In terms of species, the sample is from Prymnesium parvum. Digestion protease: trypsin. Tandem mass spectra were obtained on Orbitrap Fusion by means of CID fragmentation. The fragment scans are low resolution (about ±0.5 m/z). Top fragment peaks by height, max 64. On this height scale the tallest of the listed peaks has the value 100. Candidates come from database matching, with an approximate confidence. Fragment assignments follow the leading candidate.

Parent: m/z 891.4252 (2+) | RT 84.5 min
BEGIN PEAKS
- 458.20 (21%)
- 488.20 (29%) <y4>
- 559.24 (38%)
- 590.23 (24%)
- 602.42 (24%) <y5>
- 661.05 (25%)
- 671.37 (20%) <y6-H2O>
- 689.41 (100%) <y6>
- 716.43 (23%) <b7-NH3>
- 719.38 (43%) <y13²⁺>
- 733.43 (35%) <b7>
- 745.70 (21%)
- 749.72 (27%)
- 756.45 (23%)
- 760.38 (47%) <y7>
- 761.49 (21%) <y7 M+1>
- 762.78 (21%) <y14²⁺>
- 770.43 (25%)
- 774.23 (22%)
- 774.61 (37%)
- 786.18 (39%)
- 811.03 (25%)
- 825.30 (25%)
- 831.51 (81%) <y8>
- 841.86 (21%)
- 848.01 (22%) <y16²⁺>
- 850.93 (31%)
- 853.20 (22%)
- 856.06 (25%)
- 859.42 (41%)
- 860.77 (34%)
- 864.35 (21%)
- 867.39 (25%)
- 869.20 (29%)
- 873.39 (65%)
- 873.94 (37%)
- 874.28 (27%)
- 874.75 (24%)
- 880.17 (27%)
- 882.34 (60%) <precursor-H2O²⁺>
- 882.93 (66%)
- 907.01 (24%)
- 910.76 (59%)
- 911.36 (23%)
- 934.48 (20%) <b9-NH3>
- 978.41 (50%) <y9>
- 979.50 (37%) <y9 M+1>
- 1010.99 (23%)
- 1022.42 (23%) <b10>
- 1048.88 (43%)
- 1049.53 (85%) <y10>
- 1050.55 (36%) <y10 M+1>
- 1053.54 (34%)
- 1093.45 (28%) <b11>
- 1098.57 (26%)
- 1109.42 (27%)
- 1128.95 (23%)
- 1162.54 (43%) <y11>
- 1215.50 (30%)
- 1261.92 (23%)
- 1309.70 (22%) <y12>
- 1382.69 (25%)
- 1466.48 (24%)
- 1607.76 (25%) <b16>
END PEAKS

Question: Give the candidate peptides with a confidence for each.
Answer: SGISQM[Oxidation]LAM[Oxidation]AASNEALR (very strong, 99%)

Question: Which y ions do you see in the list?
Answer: y4, y5, y6, y7, y8, y9, y10, y11, y12, y13, y14 and y16.

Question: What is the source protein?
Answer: Uncharacterized protein (AB1Y20_009764, A0AB34K6U8), residues 217 to 233.

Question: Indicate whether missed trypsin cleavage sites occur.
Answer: No.

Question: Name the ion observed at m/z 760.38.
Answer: m/z 760.38, ion y7, the last 7 residues (ASNEALR), charge 1+.